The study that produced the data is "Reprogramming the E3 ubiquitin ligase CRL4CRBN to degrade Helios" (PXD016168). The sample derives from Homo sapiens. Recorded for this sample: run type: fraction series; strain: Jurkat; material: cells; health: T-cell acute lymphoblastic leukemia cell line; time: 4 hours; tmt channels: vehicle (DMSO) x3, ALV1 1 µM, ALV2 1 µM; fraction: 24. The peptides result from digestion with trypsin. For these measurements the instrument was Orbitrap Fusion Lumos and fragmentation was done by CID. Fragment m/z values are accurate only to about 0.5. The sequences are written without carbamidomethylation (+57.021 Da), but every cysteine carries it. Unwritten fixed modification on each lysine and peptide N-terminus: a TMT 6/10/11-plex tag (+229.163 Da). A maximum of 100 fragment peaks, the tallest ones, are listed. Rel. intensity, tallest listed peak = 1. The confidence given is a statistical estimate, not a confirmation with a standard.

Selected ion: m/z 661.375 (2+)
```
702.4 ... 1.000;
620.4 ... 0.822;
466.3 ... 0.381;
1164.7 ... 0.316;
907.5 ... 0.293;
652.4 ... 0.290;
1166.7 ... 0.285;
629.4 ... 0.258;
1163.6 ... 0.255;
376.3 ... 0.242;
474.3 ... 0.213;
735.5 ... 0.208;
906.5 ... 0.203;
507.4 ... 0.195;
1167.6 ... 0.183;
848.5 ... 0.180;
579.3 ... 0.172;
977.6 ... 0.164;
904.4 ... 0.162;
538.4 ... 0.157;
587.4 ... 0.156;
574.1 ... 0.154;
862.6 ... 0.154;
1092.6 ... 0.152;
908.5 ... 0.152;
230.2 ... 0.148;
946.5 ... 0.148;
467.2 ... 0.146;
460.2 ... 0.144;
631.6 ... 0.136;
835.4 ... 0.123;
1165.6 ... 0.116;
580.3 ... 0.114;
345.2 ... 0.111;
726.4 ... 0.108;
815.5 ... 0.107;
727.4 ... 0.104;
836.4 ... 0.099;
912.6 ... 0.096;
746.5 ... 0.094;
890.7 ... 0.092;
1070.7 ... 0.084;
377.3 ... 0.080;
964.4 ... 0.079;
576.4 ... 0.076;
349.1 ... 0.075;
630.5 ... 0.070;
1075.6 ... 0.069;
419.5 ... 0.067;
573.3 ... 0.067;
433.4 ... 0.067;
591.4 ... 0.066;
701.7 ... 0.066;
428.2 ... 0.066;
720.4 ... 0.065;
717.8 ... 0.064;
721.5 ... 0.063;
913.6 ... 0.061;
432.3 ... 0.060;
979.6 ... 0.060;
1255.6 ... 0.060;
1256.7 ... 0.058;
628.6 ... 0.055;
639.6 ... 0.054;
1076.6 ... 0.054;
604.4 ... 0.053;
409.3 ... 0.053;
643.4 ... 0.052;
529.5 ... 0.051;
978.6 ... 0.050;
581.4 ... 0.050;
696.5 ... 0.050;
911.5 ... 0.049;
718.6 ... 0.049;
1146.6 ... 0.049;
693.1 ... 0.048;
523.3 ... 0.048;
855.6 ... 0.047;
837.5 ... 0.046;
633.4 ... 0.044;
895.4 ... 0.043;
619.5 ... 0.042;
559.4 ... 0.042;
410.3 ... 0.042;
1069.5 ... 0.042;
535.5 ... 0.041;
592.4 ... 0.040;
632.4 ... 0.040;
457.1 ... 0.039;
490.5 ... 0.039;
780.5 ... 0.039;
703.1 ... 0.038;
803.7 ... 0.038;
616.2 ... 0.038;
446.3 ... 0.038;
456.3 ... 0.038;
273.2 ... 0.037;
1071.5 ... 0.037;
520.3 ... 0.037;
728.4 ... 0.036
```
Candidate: DELDIMK (confidence 99%)
Molecular formula: C52[13C]8H102N10[15N]2O18S | Calculated monoisotopic mass: 1320.7365 Da | Bonds covered: 6 of 6 | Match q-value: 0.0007 | Protein's organism: Homo sapiens | Neutral mass: 1320.735 Da
Fragment assignments:
345.2: b1
376.3: y1
377.3: y1 iso1
446.3: a2
456.3: b2-H2O
474.3: b2
507.4: y2
559.4: a3
587.4: b3
620.4: y3
652.4: parent-H2O^2+
702.4: b4
735.5: y4
815.5: b5
848.5: y5
946.5: b6
977.6: y6
978.6: y6 iso1